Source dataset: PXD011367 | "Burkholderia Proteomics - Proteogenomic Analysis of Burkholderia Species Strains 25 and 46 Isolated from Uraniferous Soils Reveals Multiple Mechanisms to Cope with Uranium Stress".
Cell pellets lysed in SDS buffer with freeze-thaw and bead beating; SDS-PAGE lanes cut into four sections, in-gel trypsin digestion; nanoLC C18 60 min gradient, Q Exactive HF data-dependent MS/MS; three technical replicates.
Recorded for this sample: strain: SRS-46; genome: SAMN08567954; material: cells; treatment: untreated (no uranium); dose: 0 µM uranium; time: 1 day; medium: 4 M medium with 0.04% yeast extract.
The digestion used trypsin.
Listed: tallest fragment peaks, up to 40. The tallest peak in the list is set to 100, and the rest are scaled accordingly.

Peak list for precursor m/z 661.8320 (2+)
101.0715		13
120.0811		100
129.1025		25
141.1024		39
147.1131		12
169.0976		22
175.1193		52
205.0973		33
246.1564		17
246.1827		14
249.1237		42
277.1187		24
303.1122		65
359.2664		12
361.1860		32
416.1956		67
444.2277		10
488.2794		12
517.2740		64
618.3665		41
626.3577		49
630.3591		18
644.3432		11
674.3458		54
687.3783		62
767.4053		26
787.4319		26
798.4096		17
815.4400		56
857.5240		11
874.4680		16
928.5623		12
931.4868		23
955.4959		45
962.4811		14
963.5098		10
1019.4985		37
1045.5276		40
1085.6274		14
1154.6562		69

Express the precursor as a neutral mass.
Taking the proton mass 1.00728 off the m/z and then multiplying by 2 gives 1321.649 Da.

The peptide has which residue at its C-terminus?
Arginine (R)

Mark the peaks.
175.12: y1; 517.27: y5; 630.36: y6; 687.38: y7; 815.44: y8; 1019.50: y10; 205.10: b2; 361.19: b4; 962.48: b10; 798.41: y8-NH3; 955.50: y10-CH4SO; 444.23: b5-CH4SO; 101.07: imm(Q); 120.08: imm(F)

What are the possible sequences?
FGVGM(+15.99)QGIGVADR (very high)

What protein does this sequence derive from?
Acyl-CoA dehydrogenase (CO711_19465, A0ABM6NY99, Burkholderia cepacia), residues 298 to 310 (shared; other genes: 29).

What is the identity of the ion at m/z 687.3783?
m/z 687.3783 is labelled y7, which refers to the last 7 residues (GIGVADR), charge 1+.